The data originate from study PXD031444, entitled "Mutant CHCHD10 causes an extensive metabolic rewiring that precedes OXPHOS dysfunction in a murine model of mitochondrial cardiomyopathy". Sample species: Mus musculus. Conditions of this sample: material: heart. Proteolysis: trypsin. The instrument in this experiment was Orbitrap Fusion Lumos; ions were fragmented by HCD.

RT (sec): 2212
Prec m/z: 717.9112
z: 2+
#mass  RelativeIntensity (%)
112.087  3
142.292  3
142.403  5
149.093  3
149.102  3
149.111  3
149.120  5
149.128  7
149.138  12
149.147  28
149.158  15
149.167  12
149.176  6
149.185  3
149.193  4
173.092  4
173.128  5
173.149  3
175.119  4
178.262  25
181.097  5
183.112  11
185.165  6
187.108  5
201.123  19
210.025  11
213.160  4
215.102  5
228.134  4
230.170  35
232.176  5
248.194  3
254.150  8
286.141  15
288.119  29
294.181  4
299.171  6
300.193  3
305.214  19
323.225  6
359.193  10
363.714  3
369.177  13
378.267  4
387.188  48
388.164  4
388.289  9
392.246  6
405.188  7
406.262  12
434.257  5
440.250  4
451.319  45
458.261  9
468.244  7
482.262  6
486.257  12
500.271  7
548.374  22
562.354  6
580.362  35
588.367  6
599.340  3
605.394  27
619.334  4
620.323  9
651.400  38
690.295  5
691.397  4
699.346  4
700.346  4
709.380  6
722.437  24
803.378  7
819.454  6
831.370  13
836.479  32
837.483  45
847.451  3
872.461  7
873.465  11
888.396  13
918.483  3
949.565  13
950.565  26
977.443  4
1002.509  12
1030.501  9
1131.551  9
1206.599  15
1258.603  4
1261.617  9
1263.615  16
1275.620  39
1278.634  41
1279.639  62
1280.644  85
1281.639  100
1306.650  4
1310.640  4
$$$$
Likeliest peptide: VTADVINAAEK(+304.21)
P(correct): 0.99
Modifications: a TMTpro tag on K11 | Chemical formula: C56[13C]7H108N14[15N]2O21 | Mass error: +1.9 ppm | Explained intensity: 31% | Cleavages seen: 8 of 10 | Source protein: D-3-phosphoglycerate dehydrogenase (Phgdh, Q61753) | Residues: 59-69 | Stretches of unproven order: V1-T2, A3-D4
Assigned peaks: a2 = 173.128; b2-H2O = 183.112; b2 = 201.123; b3-H2O = 254.150; internal ADV = 286.141; internal TAD = 288.119; internal INA = 299.171; cleaved tag = 305.214; a4 = 359.193; b4-H2O = 369.177; b4 = 387.188; y1 = 451.319; a5 = 458.261; b5-H2O = 468.244; b5 = 486.257; y2-H2O = 562.354; y2 = 580.362; b6 = 599.340; y3 = 651.400; y4 = 722.437; y5-NH3 = 819.454; y5 = 836.479; y6 = 949.565